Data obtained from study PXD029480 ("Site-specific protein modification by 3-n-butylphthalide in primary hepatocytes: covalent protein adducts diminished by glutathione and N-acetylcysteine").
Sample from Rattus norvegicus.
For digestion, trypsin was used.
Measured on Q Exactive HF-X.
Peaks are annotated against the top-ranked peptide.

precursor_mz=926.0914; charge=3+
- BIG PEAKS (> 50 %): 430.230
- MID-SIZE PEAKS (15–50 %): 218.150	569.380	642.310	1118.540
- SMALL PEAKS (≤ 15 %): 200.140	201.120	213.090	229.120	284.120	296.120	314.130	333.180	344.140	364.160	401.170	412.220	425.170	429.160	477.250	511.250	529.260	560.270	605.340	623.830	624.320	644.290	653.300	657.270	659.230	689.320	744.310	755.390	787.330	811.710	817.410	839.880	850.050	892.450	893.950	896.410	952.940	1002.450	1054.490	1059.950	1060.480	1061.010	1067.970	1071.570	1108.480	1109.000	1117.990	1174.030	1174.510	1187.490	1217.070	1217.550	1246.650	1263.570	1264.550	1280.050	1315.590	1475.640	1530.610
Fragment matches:
* 218.150 = y2 +AK
* 333.180 = y3 +D
* 430.230 = y4 +P
* 642.310 = y6 +PD
* 755.390 = y7 +I
* 892.450 = y8 +H
* 511.250 = y9^2 +E
* 1118.540 = y10 +P
* 1246.650 = y11 +K
* 623.830 = y11^2
* 896.410 = y15^2
* 952.940 = y16^2 +P(+15.99)
* 1060.480 = y18^2 +SK
* 1217.070 = y21^2 +PTD
* 811.710 = y21^3
* 850.050 = y22^3 +D
* 229.120 = b2 +ID
* 344.140 = b3 +D
* 657.270 = b6 +PTD
* 744.310 = b7 +S
* 1530.610 = b13
* 1067.970 = b18^2
* 1174.030 = b20^2 +PD
* 1280.050 = b22^2 +PD
* 1315.590 = b23^2 +A
* 200.140 = y2-18
* 412.220 = y4-18
* 1109.000 = y19-18^2
* 1002.450 = b17-18^2
* 201.120 = a2
* 364.160 = internal PEH
* 401.170 = internal PTDS
* 425.170 = internal PDPD
* 429.160 = internal DDPT
* 529.260 = internal PTDSK
* 659.230 = internal P(+15.99)EDWD
* 787.330 = internal P(+15.99)EDWDK
Assignment: IDDPTDSKP(+15.99)EDWDKPEHIPDPDAK
Estimated probability: 55%
Not ruled out: IDDPTDSKPEDW(+15.99)DKPEHIPDPDAK (20%)
These differ only in where the modification sits.